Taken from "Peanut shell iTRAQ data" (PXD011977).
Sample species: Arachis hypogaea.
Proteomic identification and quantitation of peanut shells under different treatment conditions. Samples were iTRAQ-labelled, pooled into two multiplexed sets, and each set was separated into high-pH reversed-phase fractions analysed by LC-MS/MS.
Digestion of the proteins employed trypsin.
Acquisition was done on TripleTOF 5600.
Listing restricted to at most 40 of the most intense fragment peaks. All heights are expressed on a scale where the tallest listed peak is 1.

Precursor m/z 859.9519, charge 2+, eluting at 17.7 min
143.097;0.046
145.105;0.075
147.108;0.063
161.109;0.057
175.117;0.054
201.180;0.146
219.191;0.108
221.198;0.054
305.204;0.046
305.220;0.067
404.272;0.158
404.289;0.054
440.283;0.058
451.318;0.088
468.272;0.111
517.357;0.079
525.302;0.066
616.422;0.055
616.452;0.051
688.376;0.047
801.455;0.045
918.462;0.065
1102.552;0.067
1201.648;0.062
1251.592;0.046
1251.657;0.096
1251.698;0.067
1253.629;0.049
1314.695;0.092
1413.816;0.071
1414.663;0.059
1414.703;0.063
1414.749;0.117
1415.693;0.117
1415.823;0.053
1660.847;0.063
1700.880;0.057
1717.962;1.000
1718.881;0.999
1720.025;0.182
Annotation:
175.12  y1
918.46  y9
1251.66  y12
468.27  b1
525.30  b2
801.46  b4
440.28  a1
Proposed sequence: [iTRAQ8plex]-YGYLSTENAAAVR
Confidence: high, 90%
Formula: C69[13C]7H119N20[15N]O24
Share of listed intensity explained: 10%
Source protein: Acyl-coenzyme A oxidase (Ahy_A03g015158, A0A445DZS7)
Position in protein: 622-634
Protein's organism: Arachis hypogaea
Measured neutral mass: 1717.889 Da
Stretches of unproven order: Y3-L4, S5-V12